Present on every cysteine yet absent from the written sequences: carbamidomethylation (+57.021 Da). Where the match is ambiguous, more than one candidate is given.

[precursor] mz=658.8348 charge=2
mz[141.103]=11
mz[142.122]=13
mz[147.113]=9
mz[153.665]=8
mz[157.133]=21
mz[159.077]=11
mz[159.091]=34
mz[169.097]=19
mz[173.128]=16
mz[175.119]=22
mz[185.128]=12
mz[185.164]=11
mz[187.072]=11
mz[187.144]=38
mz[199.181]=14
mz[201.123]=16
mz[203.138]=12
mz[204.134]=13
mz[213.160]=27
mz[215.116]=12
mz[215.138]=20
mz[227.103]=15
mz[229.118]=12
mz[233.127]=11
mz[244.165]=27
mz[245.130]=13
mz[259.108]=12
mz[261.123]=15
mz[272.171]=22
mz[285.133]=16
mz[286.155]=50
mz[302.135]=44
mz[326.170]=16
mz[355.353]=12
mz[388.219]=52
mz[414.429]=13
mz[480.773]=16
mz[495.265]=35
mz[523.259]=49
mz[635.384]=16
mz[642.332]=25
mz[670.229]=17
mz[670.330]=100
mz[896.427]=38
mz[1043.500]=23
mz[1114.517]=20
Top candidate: SGQLHFPEFALA (0.80) / anything else (0.20)
Precursor neutral mass: 1315.655 Da
Peak assignments: {"y2": 203.138, "b5": 523.259, "b6": 670.330, "b8": 896.427, "b9": 1043.500, "b10": 1114.517, "y2-H2O": 185.128, "a5": 495.265, "a6": 642.332}

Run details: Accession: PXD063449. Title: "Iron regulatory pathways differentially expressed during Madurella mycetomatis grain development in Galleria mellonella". Sample species: Madurella mycetomatis. Sample conditions: strain: MM55; material: mycelia; treatment: iron limitation; time: 7 days; medium: iron-deplete yeast nitrogen base with glucose and glutamine, pH 6.5; extract: SDS lysate, FASP tryptic digest. Proteins were subjected to digestion with trypsin. MS2 spectra: HCD, acquired on Q Exactive.